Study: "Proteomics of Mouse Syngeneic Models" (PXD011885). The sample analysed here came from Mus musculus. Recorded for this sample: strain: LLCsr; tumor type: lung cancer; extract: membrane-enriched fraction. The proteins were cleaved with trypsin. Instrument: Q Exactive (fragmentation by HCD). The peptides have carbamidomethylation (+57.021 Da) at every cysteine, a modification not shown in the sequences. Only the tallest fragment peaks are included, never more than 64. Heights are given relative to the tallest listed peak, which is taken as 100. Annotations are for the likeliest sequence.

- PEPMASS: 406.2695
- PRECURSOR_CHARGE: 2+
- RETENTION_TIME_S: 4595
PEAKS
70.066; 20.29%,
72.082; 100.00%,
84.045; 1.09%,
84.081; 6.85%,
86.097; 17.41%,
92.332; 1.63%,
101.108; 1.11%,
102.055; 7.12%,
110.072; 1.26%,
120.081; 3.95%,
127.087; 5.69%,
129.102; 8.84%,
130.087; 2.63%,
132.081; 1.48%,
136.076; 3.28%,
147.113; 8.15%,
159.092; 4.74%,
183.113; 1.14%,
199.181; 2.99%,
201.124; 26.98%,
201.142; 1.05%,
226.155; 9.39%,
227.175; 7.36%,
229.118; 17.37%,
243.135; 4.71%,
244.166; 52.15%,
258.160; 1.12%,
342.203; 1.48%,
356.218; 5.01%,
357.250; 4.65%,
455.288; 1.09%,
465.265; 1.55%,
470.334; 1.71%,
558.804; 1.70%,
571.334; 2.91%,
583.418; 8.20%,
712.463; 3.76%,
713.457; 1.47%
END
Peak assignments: 70.066 is P immonium, 72.082 is V immonium, 84.045 is E-H2O immonium, 84.081 is K-NH3 immonium, 86.097 is L/I immonium, 101.108 is K immonium, 102.055 is E immonium, 129.102 is y1-H2O, 130.087 is y1-NH3, 147.113 is y1, 199.181 is int(LL-CO), 201.124 is a2, 226.155 is y2-H2O, 227.175 is int(LL), 229.118 is b2, 243.135 is int(EL), 244.166 is y2, 342.203 is b3, 356.218 is int(ELL), 357.250 is y3, 455.288 is b4, 470.334 is y4, 583.418 is y5, 712.463 is y6
Putative peptide: VELLLPK (tentative); alternatively VEILIPK (tentative)
The sequence fits with Ile and with Leu.
Measured neutral mass: 810.524 Da